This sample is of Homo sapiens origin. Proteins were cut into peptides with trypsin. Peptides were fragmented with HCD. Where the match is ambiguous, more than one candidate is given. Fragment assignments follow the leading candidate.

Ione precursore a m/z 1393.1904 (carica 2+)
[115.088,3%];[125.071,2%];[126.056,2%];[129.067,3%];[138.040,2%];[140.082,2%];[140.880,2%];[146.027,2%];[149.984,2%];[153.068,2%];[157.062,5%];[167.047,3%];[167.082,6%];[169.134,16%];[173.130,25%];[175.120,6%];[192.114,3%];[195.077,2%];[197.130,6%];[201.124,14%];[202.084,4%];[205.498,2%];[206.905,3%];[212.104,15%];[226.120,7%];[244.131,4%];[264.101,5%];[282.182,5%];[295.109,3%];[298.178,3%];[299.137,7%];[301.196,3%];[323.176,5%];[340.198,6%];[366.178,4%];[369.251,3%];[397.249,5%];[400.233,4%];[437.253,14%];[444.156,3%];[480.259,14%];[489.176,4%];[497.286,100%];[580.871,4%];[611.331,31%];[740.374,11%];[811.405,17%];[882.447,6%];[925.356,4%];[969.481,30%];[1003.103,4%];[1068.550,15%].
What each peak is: int. VP-CO = 169.134, a2 = 173.130, y1 = 175.120, int. VP = 197.130, b2 = 201.124, int. NS = 202.084, int. PN = 212.104, int. PQ = 226.120, b3-H2O = 282.182, int. PNS = 299.137, int. PPQ = 323.176, a4 = 369.251, b4 = 397.249, y3 = 400.233, y4-NH3 = 480.259, y4 = 497.286, y5 = 611.331, y6 = 740.374, y7 = 811.405, y8 = 882.447, y9 = 969.481, y10 = 1068.550
Putative peptide: SLVPVPNSSSSSSSSNSLVSAAENPPQR (prob. 90%)
Explained intensity: 76%
Bond coverage: 11 of 27
Measured neutral mass: 2784.366 Da